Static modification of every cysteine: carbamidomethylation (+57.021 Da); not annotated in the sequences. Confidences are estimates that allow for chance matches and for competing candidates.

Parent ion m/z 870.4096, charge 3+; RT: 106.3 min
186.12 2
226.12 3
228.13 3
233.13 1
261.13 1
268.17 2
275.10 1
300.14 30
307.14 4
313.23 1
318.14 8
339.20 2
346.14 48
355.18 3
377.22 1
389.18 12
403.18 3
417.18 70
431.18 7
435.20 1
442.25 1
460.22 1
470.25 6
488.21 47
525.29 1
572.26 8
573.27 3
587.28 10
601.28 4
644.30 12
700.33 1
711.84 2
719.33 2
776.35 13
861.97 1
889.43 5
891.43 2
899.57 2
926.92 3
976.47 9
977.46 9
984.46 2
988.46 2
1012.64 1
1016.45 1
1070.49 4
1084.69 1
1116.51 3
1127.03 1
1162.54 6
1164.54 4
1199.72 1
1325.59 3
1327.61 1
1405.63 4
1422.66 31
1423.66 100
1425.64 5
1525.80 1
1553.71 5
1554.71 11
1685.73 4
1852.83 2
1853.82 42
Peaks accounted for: 307.14 is y2 | 435.20 is y3 | 572.26 is y4 | 719.33 is y5 | 776.35 is y6 | 889.43 is y7 | 976.47 is y8 | 1162.54 is y9 | 1325.59 is y10 | 1422.66 is y11 | 711.84 is y11(2+) | 1553.71 is y12 | 1852.83 is y15 | 926.92 is y15(2+) | 275.10 is b2 | 346.14 is b3 | 417.18 is b4 | 488.21 is b5 | 587.28 is b6 | 644.30 is b7 | 573.27 is y9-NH3(2+) | 1405.63 is y11-NH3 | 318.14 is a3 | 389.18 is a4 | 460.22 is a5 | 228.13 is internal AVG | 233.13 is internal PY-CO | 261.13 is internal PY | 268.17 is internal GLP | 300.14 is internal PAM | 339.20 is internal GLPA | 431.18 is internal PAMM
Putative IDs:
#1 [-17.0265]-QYAAAVGLPAMMPYWSLGFHQCK (confidence 0.99)
PTMs: cyclisation to pyroglutamate on the N-terminus
Monoisotopic mass: 2608.2065 Da
Precursor error: +0.2 ppm
Backbone bonds with an ion: 18 of 22
Organism: Sordaria macrospora
Precursor neutral mass: 2608.207 Da
Order not fixed by the main ion series: Q1-Y2, P9-M11, C22-K23

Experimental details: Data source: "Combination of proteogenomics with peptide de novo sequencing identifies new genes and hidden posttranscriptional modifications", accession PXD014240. The sample originates from Sordaria macrospora. The digestion used trypsin.